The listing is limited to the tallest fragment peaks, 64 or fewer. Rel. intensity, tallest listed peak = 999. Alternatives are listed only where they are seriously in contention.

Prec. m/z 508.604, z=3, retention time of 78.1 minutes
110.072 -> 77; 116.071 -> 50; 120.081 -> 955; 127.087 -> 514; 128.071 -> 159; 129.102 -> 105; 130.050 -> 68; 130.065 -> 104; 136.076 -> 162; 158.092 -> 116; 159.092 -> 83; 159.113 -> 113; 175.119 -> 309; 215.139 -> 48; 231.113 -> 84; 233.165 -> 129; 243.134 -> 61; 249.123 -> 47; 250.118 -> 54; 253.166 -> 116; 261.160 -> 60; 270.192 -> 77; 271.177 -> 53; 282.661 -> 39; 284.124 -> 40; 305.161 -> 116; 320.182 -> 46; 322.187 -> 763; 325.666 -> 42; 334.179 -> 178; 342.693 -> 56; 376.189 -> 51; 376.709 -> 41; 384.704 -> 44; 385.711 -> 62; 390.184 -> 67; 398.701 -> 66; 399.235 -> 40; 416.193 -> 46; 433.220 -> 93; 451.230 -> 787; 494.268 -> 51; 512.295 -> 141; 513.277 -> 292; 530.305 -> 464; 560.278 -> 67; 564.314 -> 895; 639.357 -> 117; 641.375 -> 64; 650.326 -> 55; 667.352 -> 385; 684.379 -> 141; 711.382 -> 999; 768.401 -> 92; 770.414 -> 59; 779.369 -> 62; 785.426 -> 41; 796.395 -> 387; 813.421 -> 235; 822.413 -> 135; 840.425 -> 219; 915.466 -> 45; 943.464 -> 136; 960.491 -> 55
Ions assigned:
175.119	y1
322.187	y2
451.230	y3
564.314	y4
282.661	y4++
711.382	y5
840.425	y6
270.192	b2
399.235	b3
513.277	b4
684.379	b5
342.693	b5++
813.421	b6
960.491	b7
158.092	y1-NH3
305.161	y2-NH3
433.220	y3-H2O
822.413	y6-H2O
253.166	b2-NH3
127.087	b2-NH3++
667.352	b5-NH3
334.179	b5-NH3++
796.395	b6-NH3
398.701	b6-NH3++
943.464	b7-NH3
785.426	a6
215.139	int. LE-CO
233.165	int. FL-CO
243.134	int. LE
261.160	int. FL
120.081	imm F
Top hit: LRENK[Carbamyl]EFLEFR
Est. probability: 0.90
Explained intensity: 75% | Bond coverage: 9 of 10 | Protein match: Protein NipSnap homolog 2 (NIPSNAP2, O75323) | Species: Homo sapiens | Order taken from the database: L1-R2

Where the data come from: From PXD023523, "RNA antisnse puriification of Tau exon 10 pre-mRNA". The sample was sourced from Homo sapiens. Digestion of the proteins employed trypsin. Fragmentation was carried out by HCD, with Q Exactive HF as the instrument.